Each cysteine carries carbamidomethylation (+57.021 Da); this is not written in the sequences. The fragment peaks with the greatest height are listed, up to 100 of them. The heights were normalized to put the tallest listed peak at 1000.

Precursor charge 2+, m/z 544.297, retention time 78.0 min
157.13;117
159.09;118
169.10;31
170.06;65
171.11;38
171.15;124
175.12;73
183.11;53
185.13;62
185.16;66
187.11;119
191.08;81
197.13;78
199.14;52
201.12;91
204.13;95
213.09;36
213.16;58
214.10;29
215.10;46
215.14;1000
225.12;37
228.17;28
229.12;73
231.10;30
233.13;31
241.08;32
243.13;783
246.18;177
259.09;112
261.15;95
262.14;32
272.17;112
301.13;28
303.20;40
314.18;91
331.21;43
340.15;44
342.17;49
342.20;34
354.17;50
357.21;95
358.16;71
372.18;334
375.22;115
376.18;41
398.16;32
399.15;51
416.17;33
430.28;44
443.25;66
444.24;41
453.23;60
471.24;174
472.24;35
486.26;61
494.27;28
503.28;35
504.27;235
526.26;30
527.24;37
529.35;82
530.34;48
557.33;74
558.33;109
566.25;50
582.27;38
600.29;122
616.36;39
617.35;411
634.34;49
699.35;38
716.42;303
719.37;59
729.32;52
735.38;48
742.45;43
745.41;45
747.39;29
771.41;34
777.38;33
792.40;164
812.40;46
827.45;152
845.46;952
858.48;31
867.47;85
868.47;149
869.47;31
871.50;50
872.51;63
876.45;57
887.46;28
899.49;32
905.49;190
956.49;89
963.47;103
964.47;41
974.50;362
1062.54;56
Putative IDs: {"LEEVLEEVK": 0.99}
Theoretical neutral mass: 1086.5809 Da
Backbone bonds with an ion: 7 of 8
Protein match: Oxaloacetate decarboxylase alpha chain (oadA, O67544)
Taxon: Aquifex aeolicus
Observed mass: 1086.579 Da
Assignments: 185.16 int VL-28, 201.12 int EV-28, 213.16 int VL, 215.14 a2, 225.12 b2-18, 228.17 y2-18, 229.12 int EV, 231.10 int EE-28, 241.08 int EE-18, 243.13 b2, 246.18 y2, 259.09 int EE, 340.15 int EEV-18, 342.20 int EVL, 354.17 b3-18, 357.21 y3-18, 358.16 int EEV, 372.18 b3, 375.22 y3, 443.25 a4, 453.23 b4-18, 471.24 b4, 486.26 y4-18, 504.27 y4, 617.35 y5, 716.42 y6, 827.45 y7-18, 845.46 y7, 956.49 y8-18, 974.50 y8

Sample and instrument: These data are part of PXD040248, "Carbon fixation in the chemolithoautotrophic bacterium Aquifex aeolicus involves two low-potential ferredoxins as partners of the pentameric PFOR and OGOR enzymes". Sample source (organism): Aquifex aeolicus. Experimental condition: strain: VF5; material: cells; medium: SME mineral medium with thiosulfate under H2/CO2; time: late exponential phase; extract: total protein extract (5% SDS), S-Trap digestion. The digestion used trypsin. These are HCD spectra acquired on Q Exactive.